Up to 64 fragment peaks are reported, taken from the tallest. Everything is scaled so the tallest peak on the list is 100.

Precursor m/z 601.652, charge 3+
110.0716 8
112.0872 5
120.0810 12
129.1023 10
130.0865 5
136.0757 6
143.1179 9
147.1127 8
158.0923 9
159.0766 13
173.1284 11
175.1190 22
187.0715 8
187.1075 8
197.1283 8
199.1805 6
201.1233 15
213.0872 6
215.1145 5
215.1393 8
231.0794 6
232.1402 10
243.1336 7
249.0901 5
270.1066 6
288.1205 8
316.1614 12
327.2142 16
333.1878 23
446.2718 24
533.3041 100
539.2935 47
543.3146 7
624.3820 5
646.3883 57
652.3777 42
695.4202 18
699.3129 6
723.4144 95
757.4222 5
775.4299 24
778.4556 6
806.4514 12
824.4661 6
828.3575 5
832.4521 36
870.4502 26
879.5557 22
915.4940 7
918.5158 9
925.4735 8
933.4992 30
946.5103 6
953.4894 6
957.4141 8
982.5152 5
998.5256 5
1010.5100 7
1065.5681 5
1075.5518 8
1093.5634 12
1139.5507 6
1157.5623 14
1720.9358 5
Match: AVRPDLAM[+15.9949]TGEISLTGR
Match confidence: 0.99
Molecular formula: C75H131N23O26S
Intensity explained: 82%
Precursor neutral mass: 1801.934 Da
Peaks accounted for:
m/z 533.3041: y5
m/z 723.4144: b7
m/z 646.3883: y6
m/z 539.2935: b5
m/z 652.3777: b6
m/z 832.4521: y8
m/z 933.4992: y9
m/z 870.4502: b8
m/z 446.2718: y4
m/z 775.4299: y7
m/z 333.1878: y3
m/z 175.1190: y1
m/z 695.4202: a7
m/z 327.2142: b3
m/z 201.1233: int(IS)
m/z 1157.5623: b11
m/z 159.0766: int(TG)
m/z 1093.5634: b11-CH4SO
m/z 316.1614: y3-NH3
m/z 806.4514: b8-CH4SO
m/z 173.1284: int(IS-CO)
m/z 232.1402: y2
m/z 158.0923: y1-NH3
m/z 143.1179: a2
m/z 288.1205: int(TGE)
m/z 215.1393: int(LT)
m/z 187.0715: int(GE)
m/z 197.1283: int(LT-H2O)
m/z 1010.5100: b10-H2O
m/z 915.4940: y9-H2O
m/z 243.1336: int(EI)
m/z 1139.5507: b11-H2O
m/z 231.0794: int(M[+15.9949]T-H2O)
m/z 270.1066: int(TGE-H2O)
m/z 213.0872: int(PD)
m/z 953.4894: b9-H2O
m/z 757.4222: y7-H2O
m/z 624.3820: a6
m/z 112.0872: imm. R-NH3
m/z 215.1145: y2-NH3
m/z 249.0901: int(M[+15.9949]T)

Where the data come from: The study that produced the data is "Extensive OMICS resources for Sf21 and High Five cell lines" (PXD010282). Species in the dataset: Spodoptera frugiperda and Trichoplusia ni. Conditions of this sample: strain: Sf21; material: cells; extract: tryptic peptides, high pH reversed-phase prefractionated; method: MaxQuant Andromeda peak list, HCD FTMS. The digestion used trypsin. Note that fragments of known charge are reported as if singly charged.